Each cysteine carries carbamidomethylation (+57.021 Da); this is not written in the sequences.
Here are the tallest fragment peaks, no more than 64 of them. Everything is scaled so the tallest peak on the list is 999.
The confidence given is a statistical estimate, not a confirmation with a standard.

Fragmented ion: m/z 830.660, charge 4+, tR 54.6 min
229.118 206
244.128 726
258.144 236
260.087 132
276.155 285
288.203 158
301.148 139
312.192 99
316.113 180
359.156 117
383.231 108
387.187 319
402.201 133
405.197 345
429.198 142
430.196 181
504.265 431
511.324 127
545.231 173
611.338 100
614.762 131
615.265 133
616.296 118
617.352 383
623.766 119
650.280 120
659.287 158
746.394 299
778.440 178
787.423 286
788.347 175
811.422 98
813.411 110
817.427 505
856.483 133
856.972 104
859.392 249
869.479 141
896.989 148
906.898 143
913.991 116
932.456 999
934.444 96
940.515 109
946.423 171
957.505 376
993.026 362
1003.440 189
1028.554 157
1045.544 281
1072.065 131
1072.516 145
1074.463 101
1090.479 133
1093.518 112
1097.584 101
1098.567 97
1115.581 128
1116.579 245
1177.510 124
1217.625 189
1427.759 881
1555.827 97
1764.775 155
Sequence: DKPAGFGDASGSSSAASDGVKPLTAIDAEIVEEK [0.99]
Mods: none
Molecular formula: C141H227N37O55
Cleavages seen: 24 of 33
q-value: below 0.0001
Source protein: Membrane insertase YidC/Oxa/ALB C-terminal domain-containing protein (PHATRDRAFT_43657, B7FT10)
Protein positions: 369-402
Annotated peaks: 229.118 (int. ID) | 244.128 (b2) | 258.144 (y2-H2O) | 260.087 (int. SDG) | 276.155 (y2) | 312.192 (int. PLT) | 316.113 (int. DAE) | 359.156 (int. SDGV) | 383.231 (int. PLTA) | 387.187 (y3-H2O) | 405.197 (y3) | 429.198 (int. IDAE) | 430.196 (b9(2+)) | 504.265 (y4) | 545.231 (int. PAGFGD) | 611.338 (int. PLTAID) | 617.352 (y5) | 623.766 (b14-H2O(2+)) | 659.287 (b15-H2O(2+)) | 746.394 (y6) | 778.440 (y14(2+)) | 788.347 (b8) | 817.427 (y7) | 856.483 (y16(2+)) | 859.392 (b9) | 913.991 (y17(2+)) | 932.456 (y8) | 946.423 (b10) | 957.505 (y18(2+)) | 993.026 (y19(2+)) | 1003.440 (b11) | 1028.554 (y20(2+)) | 1045.544 (y9) | 1072.065 (y21(2+)) | 1090.479 (b12) | 1093.518 (b24-H2O(2+)) | 1098.567 (y10-H2O) | 1115.581 (y22(2+)) | 1116.579 (y10) | 1177.510 (b13) | 1217.625 (y11) | 1427.759 (y13) | 1764.775 (b20)

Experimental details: Source species: Phaeodactylum tricornutum. Recorded for this sample: material: cells. For digestion, trypsin was used. Instrument used: Q Exactive Plus.